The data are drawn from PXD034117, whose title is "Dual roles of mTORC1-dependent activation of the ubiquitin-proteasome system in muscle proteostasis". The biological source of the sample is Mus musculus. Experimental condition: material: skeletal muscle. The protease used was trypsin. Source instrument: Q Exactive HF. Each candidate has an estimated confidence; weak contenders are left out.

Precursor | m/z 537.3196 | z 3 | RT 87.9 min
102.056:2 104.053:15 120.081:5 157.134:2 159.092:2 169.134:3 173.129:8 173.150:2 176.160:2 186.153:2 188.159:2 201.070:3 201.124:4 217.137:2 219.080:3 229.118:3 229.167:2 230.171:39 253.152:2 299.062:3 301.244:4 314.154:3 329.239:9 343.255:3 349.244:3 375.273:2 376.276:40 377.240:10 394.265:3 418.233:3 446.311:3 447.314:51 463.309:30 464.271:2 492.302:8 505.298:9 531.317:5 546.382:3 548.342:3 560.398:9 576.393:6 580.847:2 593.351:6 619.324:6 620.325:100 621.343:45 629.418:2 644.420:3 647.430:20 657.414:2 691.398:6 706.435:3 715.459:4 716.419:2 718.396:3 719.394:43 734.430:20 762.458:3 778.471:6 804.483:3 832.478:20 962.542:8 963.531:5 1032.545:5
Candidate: (+229.16)-FQDVLMSLAK(+229.16) (confidence 99%)
Modifications: a TMT 6/10/11-plex tag on the N-terminus and a TMT 6/10/11-plex tag on K10; Elemental formula: C68[13C]8H126N14[15N]2O19S; Mass error: +3.4 ppm; Share of listed intensity explained: 65%; Measured neutral mass: 1608.937 Da
Explained peaks:
620.325	b3
447.314	y2
719.394	b4
376.276	y1
230.171	tag ion
647.430	y4
832.478	b5
104.053	imm(M)
377.240	b1
560.398	y3
505.298	b2
173.129	int SL-CO
778.471	y5
691.398	a4
120.081	imm(F)
531.317	prec-H2O³⁺
1032.545	b7-H2O
201.124	int SL
804.483	a5
349.244	a1
219.080	int MS
201.070	int MS-H2O
629.418	y4-H2O